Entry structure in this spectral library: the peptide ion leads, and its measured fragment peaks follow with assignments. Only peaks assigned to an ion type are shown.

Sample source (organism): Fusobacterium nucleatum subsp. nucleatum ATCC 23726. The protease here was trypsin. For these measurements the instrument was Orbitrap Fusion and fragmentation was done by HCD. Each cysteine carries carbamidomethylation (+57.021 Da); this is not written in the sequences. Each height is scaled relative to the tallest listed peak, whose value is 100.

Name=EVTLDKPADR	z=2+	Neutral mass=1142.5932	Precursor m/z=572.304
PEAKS
MZ=915.491|INT=36 [y(8)]
MZ=814.442|INT=22 [y(7)]
MZ=701.363|INT=55 [y(6)]
MZ=586.332|INT=69 [y(5)]
MZ=563.797|INT=16 [precursor-NH3++]
MZ=563.298|INT=13 [precursor-H2O++]
MZ=458.241|INT=100 [y(4)]
MZ=441.212|INT=6 [y(4)-NH3]
MZ=425.241|INT=5 [b(4)-H2O]
MZ=407.731|INT=8 [y(7)++]
MZ=330.167|INT=23 [b(3)]
MZ=312.156|INT=30 [b(3)-H2O]
MZ=293.672|INT=8 [y(5)++]
MZ=229.119|INT=19 [b(2)]
MZ=211.107|INT=12 [b(2)-H2O]
MZ=201.123|INT=66 [a(2)]
MZ=175.119|INT=33 [y(1)]
END
Match confidence: 99%

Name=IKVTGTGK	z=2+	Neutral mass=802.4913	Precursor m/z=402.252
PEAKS
MZ=690.413|INT=12 [y(7)]
MZ=562.319|INT=34 [y(6)]
MZ=544.307|INT=9 [y(6)-H2O]
MZ=463.251|INT=29 [y(5)]
MZ=445.240|INT=4 [y(5)-H2O]
MZ=362.203|INT=14 [y(4)]
MZ=345.711|INT=7 [y(7)++]
MZ=344.191|INT=5 [y(4)-H2O]
MZ=341.257|INT=3 [b(3)]
MZ=337.199|INT=4 [y(7)-NH3++]
MZ=305.181|INT=8 [y(3)]
MZ=242.188|INT=5 [b(2)]
MZ=204.134|INT=12 [y(2)]
MZ=186.123|INT=5 [y(2)-H2O]
MZ=147.112|INT=7 [y(1)]
MZ=130.084|INT=4 [y(1)-NH3]
MZ=129.101|INT=100 [y(1)-H2O]
END
Match confidence: 99%

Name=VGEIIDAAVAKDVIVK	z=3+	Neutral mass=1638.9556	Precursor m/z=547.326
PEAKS
MZ=1241.737|INT=39 [y(12)]
MZ=1128.670|INT=75 [y(11)]
MZ=942.607|INT=44 [y(9)]
MZ=871.559|INT=43 [y(8)]
MZ=772.496|INT=88 [y(7)]
MZ=771.442|INT=56 [y(15)++ 13C]
MZ=770.947|INT=33 [y(15)++]
MZ=701.458|INT=32 [y(6)]
MZ=621.378|INT=94 [y(12)++]
MZ=564.835|INT=56 [y(11)++]
MZ=507.322|INT=35 [y(10)++]
MZ=300.158|INT=100 [GEI internal]
MZ=286.140|INT=81 [b(3)]
MZ=246.183|INT=58 [y(2)]
MZ=157.097|INT=79 [b(2)]
MZ=147.113|INT=66 [y(1)]
END
Match confidence: 99%